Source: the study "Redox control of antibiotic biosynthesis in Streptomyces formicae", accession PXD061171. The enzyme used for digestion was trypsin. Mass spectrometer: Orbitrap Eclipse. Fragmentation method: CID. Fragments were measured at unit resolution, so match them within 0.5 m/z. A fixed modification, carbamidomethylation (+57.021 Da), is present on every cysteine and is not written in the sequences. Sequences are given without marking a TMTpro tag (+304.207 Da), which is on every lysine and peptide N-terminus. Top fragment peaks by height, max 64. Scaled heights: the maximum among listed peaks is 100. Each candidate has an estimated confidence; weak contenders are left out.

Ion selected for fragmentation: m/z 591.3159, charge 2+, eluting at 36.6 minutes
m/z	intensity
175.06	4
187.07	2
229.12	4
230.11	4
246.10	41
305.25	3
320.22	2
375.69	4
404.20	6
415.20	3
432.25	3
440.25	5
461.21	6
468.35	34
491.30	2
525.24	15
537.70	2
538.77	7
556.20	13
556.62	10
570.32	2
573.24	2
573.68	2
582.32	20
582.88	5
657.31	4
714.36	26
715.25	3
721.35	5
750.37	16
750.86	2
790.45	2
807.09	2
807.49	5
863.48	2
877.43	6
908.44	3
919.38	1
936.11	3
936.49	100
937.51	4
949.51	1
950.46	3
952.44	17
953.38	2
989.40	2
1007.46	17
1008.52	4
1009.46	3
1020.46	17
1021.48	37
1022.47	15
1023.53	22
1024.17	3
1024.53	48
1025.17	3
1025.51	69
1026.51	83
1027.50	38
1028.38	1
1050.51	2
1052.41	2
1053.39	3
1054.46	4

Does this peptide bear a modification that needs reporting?
No, none.

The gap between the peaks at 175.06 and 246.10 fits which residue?
Delta = 71.04; match: alanine (A) (residue mass 71.04).

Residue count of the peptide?
Residue count: 8.

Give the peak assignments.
{"936.49": "b6+", "246.10": "y2+", "468.35": "b1+", "714.36": "y7+", "582.32": "prec-H2O++", "1007.46": "b7+", "750.37": "b4+", "525.24": "b2+", "807.49": "b5+", "440.25": "a1+", "937.51": "b6+ 13C", "657.31": "y6+", "175.06": "y1+", "229.12": "y2-NH3+", "1008.52": "b7+ 13C", "908.44": "a6+", "715.25": "y7+ 13C", "415.20": "y4-NH3+", "432.25": "y4+", "919.38": "b6-NH3+"}

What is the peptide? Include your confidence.
* YGPQGEAR | 0.99